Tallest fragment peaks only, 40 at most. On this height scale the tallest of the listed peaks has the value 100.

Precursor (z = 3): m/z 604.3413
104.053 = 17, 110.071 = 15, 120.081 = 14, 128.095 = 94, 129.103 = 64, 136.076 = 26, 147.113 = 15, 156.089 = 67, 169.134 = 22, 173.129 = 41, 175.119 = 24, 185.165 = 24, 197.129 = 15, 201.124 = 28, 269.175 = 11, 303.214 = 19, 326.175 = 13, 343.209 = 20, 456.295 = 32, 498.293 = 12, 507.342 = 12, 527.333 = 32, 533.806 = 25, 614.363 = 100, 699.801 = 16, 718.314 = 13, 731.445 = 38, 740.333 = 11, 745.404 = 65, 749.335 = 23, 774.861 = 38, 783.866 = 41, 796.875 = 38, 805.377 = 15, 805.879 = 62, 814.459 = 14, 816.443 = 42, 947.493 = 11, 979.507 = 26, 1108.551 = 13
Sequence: KHKIPVEYAMSALAPR
Assignment confidence: 50%
Competing matches: KHKLPVEYAMSALAPR [50%]
The I/L forms fit the peaks equally well.
Measured neutral mass: 1810.002 Da
Marked peaks, taking the likeliest candidate:
104.053 = 17 <immonium M>, 110.071 = 15 <immonium H>, 120.081 = 14 <unknown>, 128.095 = 94 <unknown>, 129.103 = 64 <unknown>, 136.076 = 26 <immonium Y>, 147.113 = 15 <unknown>, 156.089 = 67 <unknown>, 169.134 = 22 <unknown>, 173.129 = 41 <unknown>, 175.119 = 24 <y1>, 185.165 = 24 <unknown>, 197.129 = 15 <unknown>, 201.124 = 28 <unknown>, 269.175 = 11 <unknown>, 303.214 = 19 <unknown>, 326.175 = 13 <internal PVE>, 343.209 = 20 <y3>, 456.295 = 32 <y4>, 498.293 = 12 <b8(2+)>, 507.342 = 12 <b4>, 527.333 = 32 <y5>, 533.806 = 25 <b9(2+)>, 614.363 = 100 <y6>, 699.801 = 16 <unknown>, 718.314 = 13 <unknown>, 731.445 = 38 <unknown>, 740.333 = 11 <unknown>, 745.404 = 65 <y7>, 749.335 = 23 <unknown>, 774.861 = 38 <unknown>, 783.866 = 41 <unknown>, 796.875 = 38 <unknown>, 805.377 = 15 <unknown>, 805.879 = 62 <unknown>, 814.459 = 14 <unknown>, 816.443 = 42 <y8>, 947.493 = 11 <unknown>, 979.507 = 26 <y9>, 1108.551 = 13 <y10>

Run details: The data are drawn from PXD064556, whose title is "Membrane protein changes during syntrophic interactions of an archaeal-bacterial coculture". The study's record names Nitratidesulfovibrio vulgaris str. Hildenborough and Methanococcus maripaludis S2. Digestion of the proteins employed trypsin. Fragmentation: HCD; instrument: Orbitrap Exploris 480.